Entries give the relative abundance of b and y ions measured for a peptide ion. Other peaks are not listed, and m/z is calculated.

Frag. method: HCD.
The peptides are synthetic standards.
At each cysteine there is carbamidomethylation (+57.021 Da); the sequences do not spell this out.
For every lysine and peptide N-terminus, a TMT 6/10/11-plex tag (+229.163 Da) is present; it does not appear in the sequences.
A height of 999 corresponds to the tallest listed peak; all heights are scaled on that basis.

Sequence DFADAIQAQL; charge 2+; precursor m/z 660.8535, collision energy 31
132.102 20 y1
260.160 120 y2
331.198 50 y3
345.197 20 b1
459.256 20 y4
492.266 20 b2
563.303 40 b3
678.330 330 b4
749.367 999 b5
862.451 579 b6
990.509 300 b7
1061.547 120 b8

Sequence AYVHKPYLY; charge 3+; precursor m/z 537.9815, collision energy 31
182.081 20 y1
295.165 40 y2
301.207 20 b1
350.703 80 b4^2+
464.271 80 b2
529.332 999 b5^2+
555.281 110 y4
563.339 220 b3
577.858 10 b6^2+
659.390 70 b7^2+
700.398 50 b4
715.932 20 b8^2+
912.539 70 y5

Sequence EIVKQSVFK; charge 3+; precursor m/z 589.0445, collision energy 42
359.213 999 b1
376.276 519 y1
464.815 240 b4^2+
472.297 632 b2
523.344 569 y2
528.845 228 b5^2+
571.365 367 b3
572.361 506 b6^2+
597.884 164 y6^2+
621.895 164 b7^2+
622.413 266 y3
647.418 139 y7^2+
695.429 89 b8^2+
703.960 164 y8^2+
709.445 405 y4
837.503 228 y5
928.623 25 b4
1056.682 38 b5
1143.714 25 b6
1194.761 25 y6

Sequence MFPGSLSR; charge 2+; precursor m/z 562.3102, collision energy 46
175.119 949 y1
262.151 130 y2
308.674 20 y6^2+
361.211 999 b1
375.235 40 y3
462.267 60 y4
508.279 919 b2
519.289 100 y5
605.332 50 b3
616.341 400 y6
662.353 390 b4
749.385 290 b5
763.410 190 y7
862.469 20 b6

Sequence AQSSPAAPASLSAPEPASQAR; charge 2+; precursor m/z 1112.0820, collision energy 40
175.119 270 y1
246.156 80 y2
301.207 689 b1
374.215 60 y3
429.266 709 b2
461.247 90 y4
516.298 619 b3
532.284 30 y5
603.330 779 b4
629.337 999 y6
700.383 50 b5
758.379 30 y7
771.420 649 b6
842.457 639 b7
855.432 390 y8
926.469 170 y9
939.510 20 b8
1010.547 60 b9
1013.501 190 y10
1097.579 80 b10
1126.585 90 y11
1210.663 40 b11
1213.617 100 y12
1284.654 60 y13
1297.695 60 b12
1368.732 40 b13
1381.707 559 y14
1452.744 120 y15
1523.781 60 y16
1594.827 20 b15
1620.834 340 y17
1707.866 70 y18
1794.898 70 y19
1922.957 20 y20

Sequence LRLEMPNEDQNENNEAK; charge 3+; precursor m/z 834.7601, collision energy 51
250.181 524 b2^2+
306.723 65 b3^2+
343.254 639 b1
371.245 934 b4^2+
376.276 999 y1
436.765 147 b5^2+
447.313 655 y2
485.291 164 b6^2+
499.355 426 b2
542.313 164 b7^2+
576.355 164 y3
606.834 49 b8^2+
612.439 115 b3
664.348 147 b9^2+
690.398 98 y4
741.482 672 b4
804.441 33 y5
872.523 147 b5
1083.618 65 b7
1212.661 33 b8
1327.688 49 b9

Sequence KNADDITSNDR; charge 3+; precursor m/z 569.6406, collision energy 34
175.119 643 y1
294.218 51 b1^2+
351.239 68 b2^2+
386.758 102 b3^2+
444.271 593 b4^2+
491.221 34 y4
501.785 999 b5^2+
558.327 220 b6^2+
592.269 119 y5
608.851 152 b7^2+
652.367 68 b8^2+
705.353 288 y6
709.388 34 b9^2+
766.901 847 b10^2+
820.380 220 y7
935.406 51 y8
1120.487 34 y10

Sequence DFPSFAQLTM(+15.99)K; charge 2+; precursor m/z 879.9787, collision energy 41
345.197 999 b1
376.276 200 y1
492.266 370 b2
589.318 70 b3
624.359 10 y3
676.350 150 b4
823.419 160 b5
894.456 160 b6
1022.514 160 b7
1135.599 30 b8
1236.646 10 b9

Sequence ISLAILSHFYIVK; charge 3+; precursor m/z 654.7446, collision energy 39
343.254 100 b1
376.276 639 y1
430.286 70 b2
475.344 679 y2
518.313 90 y6^2+
532.837 360 b8^2+
543.370 140 b3
588.428 529 y3
606.371 370 b9^2+
614.407 559 b4
687.903 160 b10^2+
727.492 669 b5
744.445 60 b11^2+
751.492 999 y4
840.576 390 b6
898.560 529 y5
927.608 639 b7
1035.619 40 y6
1122.651 30 y7

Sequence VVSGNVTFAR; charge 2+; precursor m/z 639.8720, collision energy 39
175.119 999 y1
246.156 90 y2
329.239 899 b1
428.307 370 b2
494.272 100 y4
515.339 170 b3
572.361 130 b4
593.341 50 y5
686.403 669 b5
707.383 40 y6
764.405 100 y7
785.472 270 b6
851.437 300 y8
886.520 240 b7
950.505 480 y9
1033.588 50 b8
1104.625 90 b9

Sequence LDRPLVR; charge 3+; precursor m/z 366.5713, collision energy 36
175.119 859 y1
242.666 150 y4^2+
274.187 330 y2
307.695 270 b3^2+
320.716 430 y5^2+
343.254 310 b1
356.221 90 b4^2+
378.230 100 y6^2+
387.271 420 y3
412.763 160 b5^2+
458.281 589 b2
484.324 999 y4
614.382 10 b3
711.435 10 b4
824.519 10 b5

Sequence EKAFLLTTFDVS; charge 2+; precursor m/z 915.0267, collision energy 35
205.118 65 y2
359.213 65 b1
580.876 999 b6^2+
631.400 641 b7^2+
681.924 228 b8^2+
716.471 54 b2
755.458 33 b9^2+
787.508 65 b3
812.971 967 b10^2+
862.505 22 b11^2+
934.576 119 b4
1047.660 130 b5
1160.744 98 b6
1261.792 33 b7
1362.840 11 b8